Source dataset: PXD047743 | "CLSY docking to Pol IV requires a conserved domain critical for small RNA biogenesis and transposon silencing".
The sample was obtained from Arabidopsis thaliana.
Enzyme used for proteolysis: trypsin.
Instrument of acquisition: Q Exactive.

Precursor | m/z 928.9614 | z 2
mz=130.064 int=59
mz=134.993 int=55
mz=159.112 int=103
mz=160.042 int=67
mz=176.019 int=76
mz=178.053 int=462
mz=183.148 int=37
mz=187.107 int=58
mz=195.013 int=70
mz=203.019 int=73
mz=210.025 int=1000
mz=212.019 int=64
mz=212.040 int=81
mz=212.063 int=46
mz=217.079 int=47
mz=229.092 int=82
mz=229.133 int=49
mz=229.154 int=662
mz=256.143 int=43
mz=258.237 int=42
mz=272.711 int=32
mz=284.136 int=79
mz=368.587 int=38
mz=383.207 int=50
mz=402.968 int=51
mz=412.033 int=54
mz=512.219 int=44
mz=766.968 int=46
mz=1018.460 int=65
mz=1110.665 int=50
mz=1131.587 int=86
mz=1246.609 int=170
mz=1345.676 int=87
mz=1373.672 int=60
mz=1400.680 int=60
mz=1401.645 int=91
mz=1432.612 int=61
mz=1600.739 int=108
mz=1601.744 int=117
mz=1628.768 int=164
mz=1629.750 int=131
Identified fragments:
  229.15 y2
  1131.59 y9
  1246.61 y10
  1345.68 y11
  229.09 b2
  512.22 b4
  1432.61 b11
  1628.77 b13
  212.06 b2-NH3
  383.21 PWV internal
Top hit: NNPWVDC(+57.02)INRYPVPL
Est. probability: 0.90
Also possible: none close
Modifications: carbamidomethylation on C7; Precursor mass error: +2.3 ppm; Bonds covered: 6 of 14; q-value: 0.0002; Stretches of unproven order: P3-W4, C7-Y11, P12-V13, P14-L15